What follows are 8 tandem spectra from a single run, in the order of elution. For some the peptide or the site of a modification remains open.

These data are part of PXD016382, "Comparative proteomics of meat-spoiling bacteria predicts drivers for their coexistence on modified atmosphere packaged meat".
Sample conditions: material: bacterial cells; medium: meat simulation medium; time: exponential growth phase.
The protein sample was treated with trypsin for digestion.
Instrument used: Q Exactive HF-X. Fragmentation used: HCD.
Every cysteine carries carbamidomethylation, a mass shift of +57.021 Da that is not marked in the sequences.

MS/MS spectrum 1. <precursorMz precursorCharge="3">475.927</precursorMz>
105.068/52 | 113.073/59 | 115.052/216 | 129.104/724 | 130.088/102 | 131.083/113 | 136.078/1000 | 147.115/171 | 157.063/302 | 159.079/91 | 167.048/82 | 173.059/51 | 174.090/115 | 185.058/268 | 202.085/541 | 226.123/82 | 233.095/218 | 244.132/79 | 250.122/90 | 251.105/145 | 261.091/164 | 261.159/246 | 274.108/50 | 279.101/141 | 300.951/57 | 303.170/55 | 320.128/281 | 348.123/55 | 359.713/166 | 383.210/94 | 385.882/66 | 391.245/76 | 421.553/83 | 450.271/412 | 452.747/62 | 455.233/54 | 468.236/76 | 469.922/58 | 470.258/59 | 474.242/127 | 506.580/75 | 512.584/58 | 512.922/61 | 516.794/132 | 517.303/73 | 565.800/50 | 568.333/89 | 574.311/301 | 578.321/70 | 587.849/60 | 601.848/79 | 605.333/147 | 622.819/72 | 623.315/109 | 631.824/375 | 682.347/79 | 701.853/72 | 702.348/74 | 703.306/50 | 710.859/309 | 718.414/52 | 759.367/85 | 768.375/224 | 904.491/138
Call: not identified
Measured neutral mass: 1424.759 Da

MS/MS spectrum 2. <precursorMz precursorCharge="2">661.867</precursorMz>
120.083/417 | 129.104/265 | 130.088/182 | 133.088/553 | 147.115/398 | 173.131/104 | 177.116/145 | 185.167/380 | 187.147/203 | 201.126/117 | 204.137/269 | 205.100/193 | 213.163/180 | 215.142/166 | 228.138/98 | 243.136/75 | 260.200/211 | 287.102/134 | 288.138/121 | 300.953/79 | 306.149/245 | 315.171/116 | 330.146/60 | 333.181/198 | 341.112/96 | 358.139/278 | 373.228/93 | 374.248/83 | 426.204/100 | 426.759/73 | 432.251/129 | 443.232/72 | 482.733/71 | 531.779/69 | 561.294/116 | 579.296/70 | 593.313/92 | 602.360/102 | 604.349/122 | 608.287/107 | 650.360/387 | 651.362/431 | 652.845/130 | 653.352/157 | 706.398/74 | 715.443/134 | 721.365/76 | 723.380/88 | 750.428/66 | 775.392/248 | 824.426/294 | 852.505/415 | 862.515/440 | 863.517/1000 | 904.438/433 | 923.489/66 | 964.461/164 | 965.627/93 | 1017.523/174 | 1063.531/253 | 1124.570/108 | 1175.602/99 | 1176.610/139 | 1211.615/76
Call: N(deam)GNAIHIENVIK (0.98)
Modified residues: deamidation on N1
Elemental formula: C57H95N17O19
Organism: Carnobacterium maltaromaticum
Measured neutral mass: 1321.719 Da
Annotated peaks: y1-18 (129.104) | y1-17 (130.088) | y1 (147.115) | y2 (260.200) | b3 (287.102) | a4 (330.146) | b4-17 (341.112) | b4 (358.139) | y7^2 (426.759) | b9^2 (482.733) | y5 (602.360) | y11^2 (604.349) | b6 (608.287) | precursor-17^2 (653.352) | y6 (715.443) | y7 (852.505) | b9 (964.461) | b10 (1063.531) | b11 (1176.610)

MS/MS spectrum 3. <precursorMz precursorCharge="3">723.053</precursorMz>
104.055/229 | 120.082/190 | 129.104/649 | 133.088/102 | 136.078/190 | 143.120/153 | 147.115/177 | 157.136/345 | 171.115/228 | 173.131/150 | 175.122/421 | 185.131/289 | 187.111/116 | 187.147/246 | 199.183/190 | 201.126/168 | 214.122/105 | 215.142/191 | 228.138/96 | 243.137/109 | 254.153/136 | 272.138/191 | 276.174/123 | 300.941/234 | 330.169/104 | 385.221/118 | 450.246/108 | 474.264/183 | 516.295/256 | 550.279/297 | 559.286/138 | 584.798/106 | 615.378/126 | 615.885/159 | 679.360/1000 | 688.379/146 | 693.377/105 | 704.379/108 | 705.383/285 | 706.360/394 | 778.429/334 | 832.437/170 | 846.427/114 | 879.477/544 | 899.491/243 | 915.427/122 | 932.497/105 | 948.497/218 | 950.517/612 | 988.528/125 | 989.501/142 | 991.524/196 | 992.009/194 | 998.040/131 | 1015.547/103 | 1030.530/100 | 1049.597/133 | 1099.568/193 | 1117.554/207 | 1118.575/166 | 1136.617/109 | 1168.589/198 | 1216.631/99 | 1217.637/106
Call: ALAERFPNMSVATVYNNLR selected as M+1 (0.99)
Modified residues: none
Elemental formula: C95H152N28O28S
Organism: Carnobacterium maltaromaticum
Measured neutral mass: 2166.137 Da (M+1 peak)
Annotated peaks: imm. M (104.055) | imm. F (120.082) | imm. Y (136.078) | int VA-28 (143.120) | a2 (157.136) | int VA (171.115) | int TV-28 (173.131) | y1 (175.122) | b2 (185.131) | int SV (187.111) | int TV (201.126) | int NL (228.138) | y3-17 (385.221) | b8^2 (450.246) | y4 (516.295) | b10-18^2 (550.279) | b10^2 (559.286) | y5 (679.360) | b6 (688.379) | y6 (778.429) | y7 (879.477) | b8 (899.491) | y8-18 (932.497) | y8 (950.517) | y17^2 (991.524) | b9 (1030.530) | y9 (1049.597) | b10 (1117.554) | y10 (1136.617) | b11 (1216.631) | b11 13C (1217.637)

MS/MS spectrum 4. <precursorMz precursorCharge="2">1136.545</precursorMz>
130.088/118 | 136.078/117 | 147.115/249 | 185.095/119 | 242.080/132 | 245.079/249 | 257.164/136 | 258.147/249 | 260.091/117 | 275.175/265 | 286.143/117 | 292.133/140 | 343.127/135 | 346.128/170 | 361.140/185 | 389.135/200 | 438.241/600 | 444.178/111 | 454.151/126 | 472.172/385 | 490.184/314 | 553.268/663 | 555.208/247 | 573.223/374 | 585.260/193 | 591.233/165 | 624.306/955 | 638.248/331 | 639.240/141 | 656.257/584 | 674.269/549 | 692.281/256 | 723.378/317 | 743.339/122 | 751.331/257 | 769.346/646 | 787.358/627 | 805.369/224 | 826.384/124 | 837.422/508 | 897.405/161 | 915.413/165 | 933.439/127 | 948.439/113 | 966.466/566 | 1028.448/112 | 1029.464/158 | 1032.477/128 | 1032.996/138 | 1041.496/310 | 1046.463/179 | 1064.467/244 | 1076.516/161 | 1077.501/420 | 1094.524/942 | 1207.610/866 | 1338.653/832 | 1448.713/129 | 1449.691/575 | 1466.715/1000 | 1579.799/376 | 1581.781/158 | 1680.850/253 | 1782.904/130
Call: GSDETTTIQMIQENVADYQK selected as M+1 (0.99)
Modified residues: none
Elemental formula: C94H151N25O38S
Organism: Brochothrix thermosphacta
Measured neutral mass: 2271.075 Da (M+1 peak)
Annotated peaks: y1-17 (130.088) | imm. Y (136.078) | y1 (147.115) | b3-18 (242.080) | int DE (245.079) | y2-18 (257.164) | y2-17 (258.147) | b3 (260.091) | y2 (275.175) | int VAD (286.143) | int YQ (292.133) | int DET (346.128) | a4 (361.140) | b4 (389.135) | y3 (438.241) | b5-18 (472.172) | b5 (490.184) | y4 (553.268) | b6-18 (573.223) | b6 (591.233) | y5 (624.306) | b7-18 (674.269) | b7 (692.281) | y6 (723.378) | b8-18 (787.358) | b8 (805.369) | y7 (837.422) | b9-18 (915.413) | y8 (966.466) | b10-18 (1046.463) | b10 (1064.467) | y9-18 (1076.516) | y9-17 (1077.501) | y9 (1094.524) | y10 (1207.610) | y11 (1338.653) | y12-18 (1448.713) | y12-17 (1449.691) | y12 (1466.715) | y13 (1579.799) | y14 (1680.850)

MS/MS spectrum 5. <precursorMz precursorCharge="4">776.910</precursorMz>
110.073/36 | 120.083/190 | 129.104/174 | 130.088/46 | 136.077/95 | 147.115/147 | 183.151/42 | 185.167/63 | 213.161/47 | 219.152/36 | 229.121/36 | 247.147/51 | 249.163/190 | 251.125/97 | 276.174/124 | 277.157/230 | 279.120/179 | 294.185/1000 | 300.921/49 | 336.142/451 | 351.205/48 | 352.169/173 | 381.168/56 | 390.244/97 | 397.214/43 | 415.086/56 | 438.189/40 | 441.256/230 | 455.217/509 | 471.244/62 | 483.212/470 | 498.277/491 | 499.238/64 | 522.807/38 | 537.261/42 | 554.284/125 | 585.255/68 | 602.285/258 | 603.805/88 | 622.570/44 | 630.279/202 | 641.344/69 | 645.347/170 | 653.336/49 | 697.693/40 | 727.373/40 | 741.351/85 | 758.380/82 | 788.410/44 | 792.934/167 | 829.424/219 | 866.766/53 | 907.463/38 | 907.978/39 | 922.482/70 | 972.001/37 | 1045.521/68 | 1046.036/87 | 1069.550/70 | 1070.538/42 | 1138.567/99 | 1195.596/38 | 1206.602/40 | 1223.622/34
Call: IYLVEPLGEFENDPNLTDKKFPGNPTR selected as M+1 (0.90)
Modified residues: none
Elemental formula: C141H215N35O44
Organism: Carnobacterium maltaromaticum
Measured neutral mass: 3103.611 Da (M+1 peak)
Annotated peaks: imm. F (120.083) | imm. Y (136.077) | a2 (249.163) | y2 (276.174) | b2 (277.157) | b3 (390.244) | y9^2 (522.807) | y6 (641.344) | y7 (788.410) | y14^2 (792.934) | y22^3 (829.424) | y16^2 (907.463) | y17^2 (972.001) | y18^2 (1045.521) | y20^2 (1138.567) | b21-17^2 (1223.622)

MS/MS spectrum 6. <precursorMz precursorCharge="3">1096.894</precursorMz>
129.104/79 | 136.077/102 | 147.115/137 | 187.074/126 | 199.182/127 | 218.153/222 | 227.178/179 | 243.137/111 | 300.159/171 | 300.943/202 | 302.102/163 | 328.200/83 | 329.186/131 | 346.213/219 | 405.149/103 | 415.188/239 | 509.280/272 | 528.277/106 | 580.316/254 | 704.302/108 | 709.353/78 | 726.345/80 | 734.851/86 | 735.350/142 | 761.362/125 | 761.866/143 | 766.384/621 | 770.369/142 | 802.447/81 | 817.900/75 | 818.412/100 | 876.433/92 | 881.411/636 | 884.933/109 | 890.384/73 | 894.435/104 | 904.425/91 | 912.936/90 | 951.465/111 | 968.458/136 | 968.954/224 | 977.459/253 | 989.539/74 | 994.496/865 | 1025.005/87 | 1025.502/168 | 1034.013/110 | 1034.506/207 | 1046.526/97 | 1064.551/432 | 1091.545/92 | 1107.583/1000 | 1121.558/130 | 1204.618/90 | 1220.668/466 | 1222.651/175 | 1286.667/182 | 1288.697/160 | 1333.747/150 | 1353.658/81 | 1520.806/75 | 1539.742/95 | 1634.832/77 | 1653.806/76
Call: ELLEHGNTGIGTMDALDGELIIIDGEAYQAK selected as M+2 (0.99)
Modified residues: none
Elemental formula: C142H228N36O51S
Organism: Carnobacterium maltaromaticum
Measured neutral mass: 3287.660 Da (M+2 peak)
Annotated peaks: y1-18 (129.104) | imm. Y (136.077) | y1 (147.115) | int DA (187.074) | int LL-28 (199.182) | y2 (218.153) | int LL (227.178) | b2 (243.137) | int DAL (300.159) | int DGE (302.102) | y3-18 (328.200) | y3-17 (329.186) | y3 (346.213) | int GTMD (405.149) | int DALD (415.188) | y4 (509.280) | y5 (580.316) | b14^2 (734.851) | b14^2 13C (735.350) | b15-18^2 (761.362) | b15-18^2 13C (761.866) | y7 (766.384) | b15^2 (770.369) | b16-18^2 (817.900) | b8-18 (876.433) | y8 (881.411) | b8 (894.435) | b18-17^2 (904.425) | b18^2 (912.936) | b9 (951.465) | b19-18^2 (968.458) | b19-17^2 (968.954) | b19^2 (977.459) | y9 (994.496) | b20-18^2 (1025.005) | b20-18^2 13C (1025.502) | b10 (1064.551) | y10 (1107.583) | b12-18 (1204.618) | y11 (1220.668) | y12 (1333.747) | b13 (1353.658) | b15 (1539.742)

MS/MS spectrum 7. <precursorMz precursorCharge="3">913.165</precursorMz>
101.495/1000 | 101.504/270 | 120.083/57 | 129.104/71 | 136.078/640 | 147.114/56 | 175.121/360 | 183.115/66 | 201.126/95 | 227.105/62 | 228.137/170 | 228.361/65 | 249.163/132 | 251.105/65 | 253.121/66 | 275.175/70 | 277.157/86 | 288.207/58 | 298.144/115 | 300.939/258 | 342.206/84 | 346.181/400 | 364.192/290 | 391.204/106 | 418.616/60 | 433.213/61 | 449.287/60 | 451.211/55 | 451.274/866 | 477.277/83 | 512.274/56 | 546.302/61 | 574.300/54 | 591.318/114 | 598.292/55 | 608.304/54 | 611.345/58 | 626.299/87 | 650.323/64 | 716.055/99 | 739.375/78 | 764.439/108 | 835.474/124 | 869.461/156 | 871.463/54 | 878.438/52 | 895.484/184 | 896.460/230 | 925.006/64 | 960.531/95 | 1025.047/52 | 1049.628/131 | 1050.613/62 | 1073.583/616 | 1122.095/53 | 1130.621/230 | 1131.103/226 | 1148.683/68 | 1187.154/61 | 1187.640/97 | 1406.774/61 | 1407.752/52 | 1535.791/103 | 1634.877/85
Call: LSYLNPEATLVEEEVTLAFDKVQK selected as M+1 (0.98)
Modified residues: none
Elemental formula: C124H198N28O41
Organism: Carnobacterium maltaromaticum
Measured neutral mass: 2736.473 Da (M+1 peak)
Annotated peaks: imm. F (120.083) | y1-18 (129.104) | imm. Y (136.078) | y1 (147.114) | b2-18 (183.115) | b2 (201.126) | y2 (275.175) | int PEA (298.144) | int LVE (342.206) | b3-18 (346.181) | b3 (364.192) | int YLN (391.204) | b4 (477.277) | int PEATL (512.274) | b5-17 (574.300) | b5 (591.318) | int PEATLV (611.345) | y6 (764.439) | y7 (835.474) | y16^2 (925.006) | y17^2 (960.531) | y18^2 (1025.047) | y9 (1049.628) | y19^2 (1073.583) | y20-17^2 (1122.095) | y20^2 (1130.621) | y10 (1148.683) | y21^2 (1187.154) | y12 (1406.774) | y13 (1535.791) | y14 (1634.877)

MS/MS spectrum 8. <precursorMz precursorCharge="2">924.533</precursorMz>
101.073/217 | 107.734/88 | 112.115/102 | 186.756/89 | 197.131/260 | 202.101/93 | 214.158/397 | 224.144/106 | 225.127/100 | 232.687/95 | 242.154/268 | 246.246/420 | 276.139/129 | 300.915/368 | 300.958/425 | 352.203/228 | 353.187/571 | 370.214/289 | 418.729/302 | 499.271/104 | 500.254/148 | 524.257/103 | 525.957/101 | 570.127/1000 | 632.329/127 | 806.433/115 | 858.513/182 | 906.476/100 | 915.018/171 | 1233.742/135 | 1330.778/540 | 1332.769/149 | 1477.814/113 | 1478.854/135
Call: QIQFPVYLLIGEADLK selected as M+1 (0.90)
Modified residues: none
Elemental formula: C88H139N19O24
Organism: Carnobacterium maltaromaticum
Measured neutral mass: 1847.051 Da (M+1 peak)
Annotated peaks: a1 (101.073) | int PV (197.131) | a2 (214.158) | b2-18 (224.144) | b2-17 (225.127) | b2 (242.154) | int QF (276.139) | b3-18 (352.203) | b3-17 (353.187) | b3 (370.214) | b4-18 (499.271) | b4-17 (500.254) | y6 (632.329) | y8 (858.513) | precursor-18^2 (915.018) | y11 (1233.742) | y12 (1330.778)